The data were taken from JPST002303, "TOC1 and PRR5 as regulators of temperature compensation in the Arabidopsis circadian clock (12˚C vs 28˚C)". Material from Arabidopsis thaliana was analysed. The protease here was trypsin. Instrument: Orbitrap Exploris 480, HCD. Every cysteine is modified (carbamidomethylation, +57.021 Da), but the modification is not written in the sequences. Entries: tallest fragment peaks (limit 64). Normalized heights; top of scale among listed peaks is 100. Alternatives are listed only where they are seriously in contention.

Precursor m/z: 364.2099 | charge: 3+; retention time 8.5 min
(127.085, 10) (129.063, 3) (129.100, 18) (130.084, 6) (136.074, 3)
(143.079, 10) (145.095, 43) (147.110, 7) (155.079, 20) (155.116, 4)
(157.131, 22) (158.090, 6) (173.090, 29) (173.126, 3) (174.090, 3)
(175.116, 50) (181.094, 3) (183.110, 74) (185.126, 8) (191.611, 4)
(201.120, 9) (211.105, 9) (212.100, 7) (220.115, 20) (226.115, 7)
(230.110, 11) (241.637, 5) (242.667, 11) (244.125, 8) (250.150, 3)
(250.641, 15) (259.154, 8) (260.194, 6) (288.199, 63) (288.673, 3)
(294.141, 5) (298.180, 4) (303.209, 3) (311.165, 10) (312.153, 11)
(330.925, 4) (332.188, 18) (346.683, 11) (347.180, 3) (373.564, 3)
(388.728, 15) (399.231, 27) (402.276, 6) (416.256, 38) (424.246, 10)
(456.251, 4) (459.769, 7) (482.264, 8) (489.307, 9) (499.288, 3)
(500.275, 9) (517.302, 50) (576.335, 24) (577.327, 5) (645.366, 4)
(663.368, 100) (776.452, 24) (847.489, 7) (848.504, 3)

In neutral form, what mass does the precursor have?
M = (m/z − 1.00728) × 3 = 1089.608 Da.

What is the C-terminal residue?
R, that is, arginine.

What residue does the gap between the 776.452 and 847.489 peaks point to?
Peak-to-peak difference 71.037; matches alanine (A), residue mass 71.037.

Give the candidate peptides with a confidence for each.
ATAAISSSVKR, probability 90%

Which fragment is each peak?
145.095 (a2); 155.079 (b2-18); 158.090 (y1-17); 173.090 (b2); 175.116 (y1); 226.115 (b3-18); 244.125 (b3); 288.673 (y5^2); 303.209 (y2); 332.188 (y6^2); 388.728 (y7^2); 402.276 (y3); 424.246 (y8^2); 459.769 (y9^2); 489.307 (y4); 576.335 (y5); 663.368 (y6); 776.452 (y7); 847.489 (y8)

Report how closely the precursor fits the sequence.
Error in ppm: -5.8 (calculated m/z 364.2120).

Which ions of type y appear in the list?
y1, y2, y3, y4, y5, y6, y7, y8 and y9.

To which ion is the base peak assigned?
At m/z 663.368: y6, corresponding to the last 6 residues (SSSVKR), charge 1+.